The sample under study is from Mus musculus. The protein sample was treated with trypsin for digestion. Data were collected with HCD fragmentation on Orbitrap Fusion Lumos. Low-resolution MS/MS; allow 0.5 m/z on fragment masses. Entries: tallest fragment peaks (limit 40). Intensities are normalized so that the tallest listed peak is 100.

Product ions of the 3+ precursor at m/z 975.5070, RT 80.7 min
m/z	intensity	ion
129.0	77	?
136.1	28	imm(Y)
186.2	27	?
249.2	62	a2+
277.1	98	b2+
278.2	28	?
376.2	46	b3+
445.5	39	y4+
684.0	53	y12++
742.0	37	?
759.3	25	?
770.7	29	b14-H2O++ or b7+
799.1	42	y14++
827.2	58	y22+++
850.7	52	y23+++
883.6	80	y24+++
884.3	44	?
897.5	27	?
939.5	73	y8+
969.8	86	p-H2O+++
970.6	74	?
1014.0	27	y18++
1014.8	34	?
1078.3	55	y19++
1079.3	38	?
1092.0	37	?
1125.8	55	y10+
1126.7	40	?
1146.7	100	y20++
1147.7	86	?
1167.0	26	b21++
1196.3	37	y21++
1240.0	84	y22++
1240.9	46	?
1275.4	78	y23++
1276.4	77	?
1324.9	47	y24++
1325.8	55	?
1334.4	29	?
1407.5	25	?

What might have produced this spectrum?
IYVASVHQDLSDDDIKSVFEAFGKIK
Conf.: 99%

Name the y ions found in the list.
y4, y8, y10, y12, y14, y18, y19, y20, y21, y22, y23 and y24.

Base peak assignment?
What appears at m/z 1146.7 is y20++, namely the last 20 residues (HQDLSDDDIKSVFEAFGKIK), charge 2+.